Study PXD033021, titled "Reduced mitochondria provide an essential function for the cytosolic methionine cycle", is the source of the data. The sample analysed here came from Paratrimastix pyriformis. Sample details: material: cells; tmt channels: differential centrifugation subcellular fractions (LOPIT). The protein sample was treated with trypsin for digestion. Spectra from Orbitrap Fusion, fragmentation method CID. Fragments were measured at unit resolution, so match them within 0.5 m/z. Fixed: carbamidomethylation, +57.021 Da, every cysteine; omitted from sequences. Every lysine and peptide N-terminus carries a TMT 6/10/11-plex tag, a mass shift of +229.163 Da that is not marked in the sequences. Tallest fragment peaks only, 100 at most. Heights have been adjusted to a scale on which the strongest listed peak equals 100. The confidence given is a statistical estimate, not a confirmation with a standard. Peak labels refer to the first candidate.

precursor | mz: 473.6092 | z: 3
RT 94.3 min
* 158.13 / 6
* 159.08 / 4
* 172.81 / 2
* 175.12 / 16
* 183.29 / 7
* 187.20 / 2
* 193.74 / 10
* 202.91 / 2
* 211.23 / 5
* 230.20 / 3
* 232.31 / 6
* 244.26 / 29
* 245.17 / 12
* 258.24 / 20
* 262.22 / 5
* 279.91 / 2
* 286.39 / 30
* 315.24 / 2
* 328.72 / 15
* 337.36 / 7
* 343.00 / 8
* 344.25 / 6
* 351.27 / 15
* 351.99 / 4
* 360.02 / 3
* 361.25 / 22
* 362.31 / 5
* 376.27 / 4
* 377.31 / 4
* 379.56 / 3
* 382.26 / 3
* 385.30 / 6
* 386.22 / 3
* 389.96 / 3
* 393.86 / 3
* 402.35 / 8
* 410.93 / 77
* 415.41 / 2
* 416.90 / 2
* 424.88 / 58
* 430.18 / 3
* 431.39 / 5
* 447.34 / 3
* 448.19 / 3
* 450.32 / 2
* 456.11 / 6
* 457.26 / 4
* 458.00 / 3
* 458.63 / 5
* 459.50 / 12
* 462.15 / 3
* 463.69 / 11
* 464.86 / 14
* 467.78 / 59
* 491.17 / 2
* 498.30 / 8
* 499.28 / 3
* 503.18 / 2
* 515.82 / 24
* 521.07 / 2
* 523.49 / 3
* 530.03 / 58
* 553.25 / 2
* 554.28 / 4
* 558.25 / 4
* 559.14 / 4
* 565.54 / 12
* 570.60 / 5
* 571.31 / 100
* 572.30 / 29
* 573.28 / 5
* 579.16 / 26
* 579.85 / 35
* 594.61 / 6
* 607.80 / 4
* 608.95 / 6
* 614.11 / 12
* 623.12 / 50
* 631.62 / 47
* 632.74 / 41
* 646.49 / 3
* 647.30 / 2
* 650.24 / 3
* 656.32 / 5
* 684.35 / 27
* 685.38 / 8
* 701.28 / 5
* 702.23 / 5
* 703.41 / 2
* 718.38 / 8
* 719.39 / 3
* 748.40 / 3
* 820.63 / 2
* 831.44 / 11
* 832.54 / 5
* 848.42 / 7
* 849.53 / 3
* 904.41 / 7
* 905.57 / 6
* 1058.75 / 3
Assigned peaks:
175.12,y1 +R
262.22,y2 +S
361.25,y3 +V
571.31,y5 +PL
286.39,y5^2
718.38,y6 +F
904.41,y7 +W
193.74,b1^2 +R
258.24,b2^2 +E
848.42,b4 +WF
424.88,b4^2
530.03,b6^2 +PL
579.16,b7^2 +V
623.12,b8^2 +S
244.26,y2-H2O
684.35,b3-NH3
831.44,b4-NH3
614.11,b8-H2O^2
351.27,b3^2 or y6-NH3^2
467.78,precursor-H2O^3
362.31,y3 13C
572.30,y5 13C
685.38,b3-NH3 13C
719.39,y6 13C
832.54,b4-NH3 13C
849.53,b4 13C
Putative IDs: {"REWFPLVSR": "99%"}
Mods: only the fixed ones
Chemical formula: C64[13C]4H104N17[15N]O15
Monoisotopic mass: 1417.8033 Da
Cleavages seen: 7 of 8
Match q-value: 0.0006
From protein: C2 domain-containing protein (PAPYR_3272, A0ABQ8UP78)
Location: 78-86
Precursor neutral mass: 1417.806 Da
Stretches of unproven order: P5-L6